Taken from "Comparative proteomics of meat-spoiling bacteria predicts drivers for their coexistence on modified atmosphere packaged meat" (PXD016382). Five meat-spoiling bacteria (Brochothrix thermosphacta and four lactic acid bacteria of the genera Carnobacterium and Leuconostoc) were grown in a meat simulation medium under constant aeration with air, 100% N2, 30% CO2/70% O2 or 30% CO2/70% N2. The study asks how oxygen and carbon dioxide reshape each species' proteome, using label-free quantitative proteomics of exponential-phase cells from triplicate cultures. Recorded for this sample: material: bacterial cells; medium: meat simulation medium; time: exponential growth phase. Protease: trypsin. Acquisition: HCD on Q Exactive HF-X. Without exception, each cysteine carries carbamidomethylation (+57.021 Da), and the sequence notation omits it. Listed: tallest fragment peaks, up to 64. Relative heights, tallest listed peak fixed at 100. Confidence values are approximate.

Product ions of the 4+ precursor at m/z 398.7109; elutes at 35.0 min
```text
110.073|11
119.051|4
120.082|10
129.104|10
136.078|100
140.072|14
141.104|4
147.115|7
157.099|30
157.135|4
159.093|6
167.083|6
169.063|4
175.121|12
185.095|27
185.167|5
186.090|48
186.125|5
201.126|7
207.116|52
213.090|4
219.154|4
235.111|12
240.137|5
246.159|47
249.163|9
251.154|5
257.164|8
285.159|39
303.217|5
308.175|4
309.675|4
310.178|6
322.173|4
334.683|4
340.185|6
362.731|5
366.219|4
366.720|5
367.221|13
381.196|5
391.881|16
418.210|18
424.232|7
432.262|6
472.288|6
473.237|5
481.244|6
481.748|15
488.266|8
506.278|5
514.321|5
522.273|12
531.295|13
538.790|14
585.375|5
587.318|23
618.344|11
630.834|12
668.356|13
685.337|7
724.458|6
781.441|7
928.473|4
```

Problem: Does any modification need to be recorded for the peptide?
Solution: Yes, it has deamidation on N13.

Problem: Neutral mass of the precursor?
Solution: M = (m/z − 1.00728) × 4 = 1590.814 Da.

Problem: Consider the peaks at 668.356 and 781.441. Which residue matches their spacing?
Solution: The residue mass of leucine or isoleucine (L/I) is 113.084, which matches the gap of 113.085.

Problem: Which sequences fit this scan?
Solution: YAPSPTGHLHIGN[Deamidated]AR (prob. 99%)

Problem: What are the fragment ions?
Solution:
ion	m/z
y1	175.121
y2	246.159
y4	418.210
y5	531.295
y6	668.356
y6^2	334.683
y7	781.441
y9^2	488.266
y10^2	538.790
y11^2	587.318
y11^3	391.881
y12^2	630.834
y13^4	340.185
b2	235.111
b14^3	473.237
a2	207.116
internal PS-CO	157.099
internal PS-H2O	167.083
internal PS	185.095
internal HL	251.154
internal GHL	308.175
internal PTGHL	506.278
immonium H	110.073
immonium Y	136.078